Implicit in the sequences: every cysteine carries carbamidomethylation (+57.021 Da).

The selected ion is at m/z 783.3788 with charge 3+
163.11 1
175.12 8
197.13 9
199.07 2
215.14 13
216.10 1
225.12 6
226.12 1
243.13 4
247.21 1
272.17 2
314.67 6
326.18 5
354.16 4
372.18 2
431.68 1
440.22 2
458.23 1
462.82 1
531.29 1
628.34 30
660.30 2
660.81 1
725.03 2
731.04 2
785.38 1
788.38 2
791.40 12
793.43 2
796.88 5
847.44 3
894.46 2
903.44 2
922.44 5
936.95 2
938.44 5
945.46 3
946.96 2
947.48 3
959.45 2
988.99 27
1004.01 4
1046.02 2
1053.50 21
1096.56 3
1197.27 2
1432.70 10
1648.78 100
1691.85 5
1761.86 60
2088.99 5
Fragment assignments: y1 +R 175.12 | y8 947.48 | y12 1432.70 | y14 +SE 1648.78 | y15 +I 1761.86 | y16^2+ +Q 945.46 | y17^2+ +S 988.99 | y18^2+ +E 1053.50 | b2 +EL 243.13 | b3 +E 372.18 | y16-NH3^2+ 936.95 | y18-NH3 2088.99 | b2-H2O 225.12 | b3-H2O 354.16 | a2 215.14 | int(SQ) 216.10 | int(LESQ) 458.23
Rank 1: ELESQISELQEDLESERASR
Probability correct: 90%
Chemical formula: C95H158N28O41
Precursor mass error: +0.3 ppm
Explained intensity: 68%
Backbone bonds with an ion: 8 of 19
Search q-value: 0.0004
Protein: Myosin-9 (MYH9, P35579)
Location: 1108-1127
Neutral mass: 2347.115 Da
Stretches of unproven order: E1-L2, S7-E8, L9-D12, L13-S19

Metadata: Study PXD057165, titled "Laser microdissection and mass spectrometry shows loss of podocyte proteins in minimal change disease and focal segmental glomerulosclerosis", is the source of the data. The sample was prepared from Homo sapiens. Recorded for this sample: material: kidney glomeruli (laser-microdissected, FFPE biopsy); clinical group: primary focal segmental glomerulosclerosis. Protease for the digest: trypsin. Spectrometer: Q Exactive.